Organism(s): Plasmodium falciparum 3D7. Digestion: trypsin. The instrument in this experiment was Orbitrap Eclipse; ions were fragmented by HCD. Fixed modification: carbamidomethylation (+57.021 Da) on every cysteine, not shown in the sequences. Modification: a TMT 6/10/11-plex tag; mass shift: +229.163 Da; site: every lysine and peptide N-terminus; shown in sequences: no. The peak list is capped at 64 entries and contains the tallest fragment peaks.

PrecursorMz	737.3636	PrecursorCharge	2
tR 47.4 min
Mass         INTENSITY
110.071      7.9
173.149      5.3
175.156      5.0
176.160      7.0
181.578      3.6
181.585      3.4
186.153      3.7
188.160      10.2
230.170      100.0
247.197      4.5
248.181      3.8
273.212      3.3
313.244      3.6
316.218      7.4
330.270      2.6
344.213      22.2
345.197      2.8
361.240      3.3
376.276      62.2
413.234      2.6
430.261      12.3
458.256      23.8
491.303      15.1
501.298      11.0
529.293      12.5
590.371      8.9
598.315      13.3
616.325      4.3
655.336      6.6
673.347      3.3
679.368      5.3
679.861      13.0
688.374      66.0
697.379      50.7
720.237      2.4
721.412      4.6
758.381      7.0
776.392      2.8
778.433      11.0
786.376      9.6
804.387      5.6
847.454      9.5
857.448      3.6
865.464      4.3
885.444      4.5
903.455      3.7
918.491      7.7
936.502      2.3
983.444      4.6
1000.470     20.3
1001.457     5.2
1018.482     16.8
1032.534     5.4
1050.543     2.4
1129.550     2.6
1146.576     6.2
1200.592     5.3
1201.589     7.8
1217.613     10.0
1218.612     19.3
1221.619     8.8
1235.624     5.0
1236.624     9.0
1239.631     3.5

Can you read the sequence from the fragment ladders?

The precursor has m/z 737.3636 and charge 2+, which gives a neutral mass of 1472.713 Da.

The y-ion series, read from the C-terminus, with a start of 19.018 (water plus a proton):
y1 376.276: +357.258 = K(+229.16)
y2 491.303: +115.027 = D
y3 590.371: +99.068 = V
y4 721.412: +131.041 = M
y5 778.433: +57.021 = G
MH+ - last y ion: 695.29 = a gap (residues unknown)

Here is the b series, read from the N-terminus and starting from a proton (1.007):
b1 344.213: +343.206 = N with the terminal +229.16
b2 458.256: +114.043 = N
b3 529.293: +71.037 = A

Joining the ladders at b 529.293 and y 778.433: 167.00 = S(+79.97)

The peptide comes out as NNAS(ph)GMVDK, calculated mass 1472.710 Da.

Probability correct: 0.99
Marked peaks: [(230.170, "whole tag"), (316.218, "a1"), (344.213, "b1"), (376.276, "y1"), (430.261, "a2"), (458.256, "b2"), (491.303, "y2"), (501.298, "a3"), (529.293, "b3"), (590.371, "y3"), (598.315, "b4-H3PO4"), (655.336, "b5-H3PO4"), (688.374, "precursor-H3PO4²⁺"), (721.412, "y4"), (778.433, "y5"), (786.376, "b6-H3PO4"), (847.454, "y6-H3PO4"), (885.444, "b7-H3PO4"), (918.491, "y7-H3PO4"), (1000.470, "b8-H3PO4"), (1032.534, "y8-H3PO4")]